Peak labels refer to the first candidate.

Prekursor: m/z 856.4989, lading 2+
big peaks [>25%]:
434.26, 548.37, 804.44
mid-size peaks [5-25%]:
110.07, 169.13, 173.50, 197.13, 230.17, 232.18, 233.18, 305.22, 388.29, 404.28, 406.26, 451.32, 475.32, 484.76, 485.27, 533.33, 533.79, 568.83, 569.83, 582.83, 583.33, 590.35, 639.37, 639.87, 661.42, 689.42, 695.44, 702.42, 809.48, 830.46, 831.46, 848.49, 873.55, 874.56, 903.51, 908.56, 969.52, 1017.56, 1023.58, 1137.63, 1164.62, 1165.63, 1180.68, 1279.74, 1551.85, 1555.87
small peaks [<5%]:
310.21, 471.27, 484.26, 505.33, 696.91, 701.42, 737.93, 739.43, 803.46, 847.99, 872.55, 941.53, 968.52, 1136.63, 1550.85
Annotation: 451.32 = y1 | 548.37 = y2 | 695.44 = y3 | 809.48 = y4 | 908.56 = y5 | 1023.58 = y6 | 639.87 = y9²⁺ | 434.26 = b1 | 533.33 = b2 | 590.35 = b3 | 689.42 = b4 | 804.44 = b5 | 903.51 = b6 | 1017.56 = b7 | 1164.62 = b8 | 406.26 = a1 | 505.33 = a2 | 661.42 = a4 | 1136.63 = a8 | 847.99 = prec-NH3²⁺ | 305.22 = whole tag | 1137.63 = a8 13C | 1165.63 = b8 13C
Sequence: (tmtpro)-EVGVDVNFPK(tmtpro)
Confidence in the match: 99%
Modifications: a TMTpro tag on the N-terminus and a TMTpro tag on K10
Chemical formula: C66[13C]14H128N14[15N]4O22
Monoisotopic mass: 1710.9802 Da
Cleavages seen: 9 of 9
Source protein: AHNAK nucleoprotein (Ahnak, E9Q616)
Position in protein: 5450-5459
Species: Mus musculus
Order not fixed by the main ion series: none

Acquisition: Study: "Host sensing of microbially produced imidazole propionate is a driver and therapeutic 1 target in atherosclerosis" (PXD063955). Taxon: Mus musculus. Digestion was done with trypsin. Tandem mass spectra were obtained on Orbitrap Fusion by means of HCD fragmentation.